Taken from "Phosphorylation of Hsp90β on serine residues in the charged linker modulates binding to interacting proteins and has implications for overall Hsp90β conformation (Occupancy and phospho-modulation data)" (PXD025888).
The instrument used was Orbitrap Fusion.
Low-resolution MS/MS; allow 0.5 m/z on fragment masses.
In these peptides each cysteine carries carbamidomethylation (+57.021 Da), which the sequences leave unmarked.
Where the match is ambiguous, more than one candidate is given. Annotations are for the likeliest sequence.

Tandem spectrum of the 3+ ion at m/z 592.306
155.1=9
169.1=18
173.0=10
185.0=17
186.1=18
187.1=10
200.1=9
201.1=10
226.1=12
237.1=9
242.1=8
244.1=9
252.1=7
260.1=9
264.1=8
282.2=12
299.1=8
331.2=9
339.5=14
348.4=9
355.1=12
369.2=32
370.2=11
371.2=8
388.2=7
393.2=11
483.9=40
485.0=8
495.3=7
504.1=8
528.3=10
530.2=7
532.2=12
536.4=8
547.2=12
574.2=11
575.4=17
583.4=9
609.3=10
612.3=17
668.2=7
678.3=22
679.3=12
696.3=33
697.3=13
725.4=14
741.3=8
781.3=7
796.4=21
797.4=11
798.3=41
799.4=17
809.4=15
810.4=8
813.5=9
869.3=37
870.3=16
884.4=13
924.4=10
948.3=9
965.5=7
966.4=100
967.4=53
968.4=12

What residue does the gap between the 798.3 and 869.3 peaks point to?
Subtraction gives 71.0, which matches the residue mass of alanine (A) (71.0).

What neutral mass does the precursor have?
The expression (m/z − 1.00728) × 3 evaluates to 1773.896 Da.

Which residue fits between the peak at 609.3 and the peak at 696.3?
The step is 87.0; serine (S) has residue mass 87.0 and matches it.

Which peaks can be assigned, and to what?
185.0 → y1
282.2 → y2
369.2 → y3
612.3 → y5
741.3 → y6
798.3 → y7
869.3 → y8
966.4 → y9
483.9 → y9^2
169.1 → b3^2
495.3 → b5
609.3 → b6
696.3 → b7
809.4 → b8
264.1 → y2-H2O
781.3 → y7-NH3
678.3 → b7-H2O
370.2 → y3 13C
697.3 → b7 13C
799.4 → y7 13C
810.4 → b8 13C
870.3 → y8 13C
967.4 → y9 13C

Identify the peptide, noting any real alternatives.
K(+8.01)LSSANSLPAGEQDSPR(+10.01) - 99%

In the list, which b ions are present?
b3, b5, b6, b7 and b8.